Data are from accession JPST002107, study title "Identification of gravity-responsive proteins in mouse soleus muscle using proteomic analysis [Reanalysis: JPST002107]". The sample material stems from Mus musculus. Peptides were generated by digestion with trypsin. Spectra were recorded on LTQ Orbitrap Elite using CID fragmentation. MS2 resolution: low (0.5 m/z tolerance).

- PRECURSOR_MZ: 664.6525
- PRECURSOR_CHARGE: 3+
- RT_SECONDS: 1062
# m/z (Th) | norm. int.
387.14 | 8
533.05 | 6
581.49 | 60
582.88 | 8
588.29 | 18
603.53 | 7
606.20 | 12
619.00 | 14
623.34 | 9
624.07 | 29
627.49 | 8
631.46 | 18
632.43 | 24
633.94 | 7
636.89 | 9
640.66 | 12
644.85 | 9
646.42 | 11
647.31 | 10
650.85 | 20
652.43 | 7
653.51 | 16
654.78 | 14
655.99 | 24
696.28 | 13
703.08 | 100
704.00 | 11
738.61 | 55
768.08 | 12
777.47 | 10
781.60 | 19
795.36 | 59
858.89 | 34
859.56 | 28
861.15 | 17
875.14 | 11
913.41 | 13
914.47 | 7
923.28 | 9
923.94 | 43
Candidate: SRSSSRAEANDQDAIQEK
Chance of being right: 99%
Lower-ranked matches: none
PTMs: none; Bond coverage: 9 of 17; Protein match: Myotilin (Myot, Q9JIF9); Taxon: Mus musculus; Neutral mass: 1990.936 Da; Residues whose order the peaks leave open: S1-R2, S3-E8, A9-D11
Assignments:
- 703.08: y6
- 581.49: b11²⁺
- 795.36: b15²⁺
- 738.61: b14²⁺
- 858.89: b16²⁺
- 588.29: y5
- 861.15: b8
- 875.14: y16²⁺
- 704.00: y6 M+1
- 923.28: b17²⁺
- 387.14: y3-NH3